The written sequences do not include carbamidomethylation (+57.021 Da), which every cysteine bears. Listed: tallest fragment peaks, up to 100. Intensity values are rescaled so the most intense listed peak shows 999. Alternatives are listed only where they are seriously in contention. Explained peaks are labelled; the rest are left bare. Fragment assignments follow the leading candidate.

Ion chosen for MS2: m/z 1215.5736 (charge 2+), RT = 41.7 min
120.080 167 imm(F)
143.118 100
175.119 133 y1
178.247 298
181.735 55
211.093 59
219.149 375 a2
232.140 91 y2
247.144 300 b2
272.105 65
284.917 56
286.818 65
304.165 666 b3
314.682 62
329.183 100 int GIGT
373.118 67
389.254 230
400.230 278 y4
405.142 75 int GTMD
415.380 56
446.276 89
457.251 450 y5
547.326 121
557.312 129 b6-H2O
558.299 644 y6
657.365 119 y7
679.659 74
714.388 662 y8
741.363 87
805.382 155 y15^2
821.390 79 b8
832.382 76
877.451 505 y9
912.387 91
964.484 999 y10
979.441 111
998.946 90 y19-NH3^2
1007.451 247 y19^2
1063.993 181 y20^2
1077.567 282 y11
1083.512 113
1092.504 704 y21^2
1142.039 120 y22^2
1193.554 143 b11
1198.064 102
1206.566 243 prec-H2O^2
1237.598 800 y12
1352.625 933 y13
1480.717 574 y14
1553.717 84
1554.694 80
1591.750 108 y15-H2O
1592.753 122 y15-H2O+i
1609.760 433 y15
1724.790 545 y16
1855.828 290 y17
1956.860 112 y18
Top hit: FVGIGTMDEKDCISYGVTGPAGR
Probability: 99%
PTMs: only the fixed ones
Theoretical neutral mass: 2429.1355 Da
Error: -1.2 ppm
Observed mass: 2429.133 Da

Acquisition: The sample is from Prevotella intermedia ATCC 25611 = DSM 20706. Experimental condition: strain: ATCC 25611. Proteolytic enzyme: trypsin. Analysis was carried out on Orbitrap Fusion Lumos.